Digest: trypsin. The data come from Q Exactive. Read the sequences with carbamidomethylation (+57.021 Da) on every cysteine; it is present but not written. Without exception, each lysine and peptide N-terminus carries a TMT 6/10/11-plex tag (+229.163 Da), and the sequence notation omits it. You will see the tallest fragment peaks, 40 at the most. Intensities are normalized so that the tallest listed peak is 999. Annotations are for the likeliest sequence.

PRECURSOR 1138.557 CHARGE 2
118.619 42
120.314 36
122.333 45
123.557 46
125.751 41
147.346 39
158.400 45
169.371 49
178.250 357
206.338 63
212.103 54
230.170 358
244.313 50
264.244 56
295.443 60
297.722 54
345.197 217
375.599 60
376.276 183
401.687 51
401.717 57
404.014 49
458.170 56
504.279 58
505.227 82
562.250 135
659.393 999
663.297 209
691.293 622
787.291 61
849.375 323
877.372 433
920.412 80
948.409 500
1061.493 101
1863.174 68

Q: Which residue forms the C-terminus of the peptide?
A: It is lysine (K).

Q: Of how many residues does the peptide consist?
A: Residues: 17.

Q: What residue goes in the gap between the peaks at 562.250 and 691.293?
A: Observed 129.043, residue mass 129.043, matched to glutamate (E).

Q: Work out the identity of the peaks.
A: 212.103 = int. PGG, 230.170 = cleaved tag, 345.197 = b1, 376.276 = y1, 505.227 = b2, 562.250 = b3, 659.393 = y4, 663.297 = a4, 691.293 = b4, 849.375 = a5, 877.372 = b5, 920.412 = a6, 948.409 = b6, 1061.493 = b7

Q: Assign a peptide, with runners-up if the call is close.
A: DCGEWAIPGGMVDPGEK - 99%

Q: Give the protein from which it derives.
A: ADP-ribose pyrophosphatase, mitochondrial (NUDT9, Q9BW91), residues 206 to 222.

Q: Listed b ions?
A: b1, b2, b3, b4, b5, b6 and b7.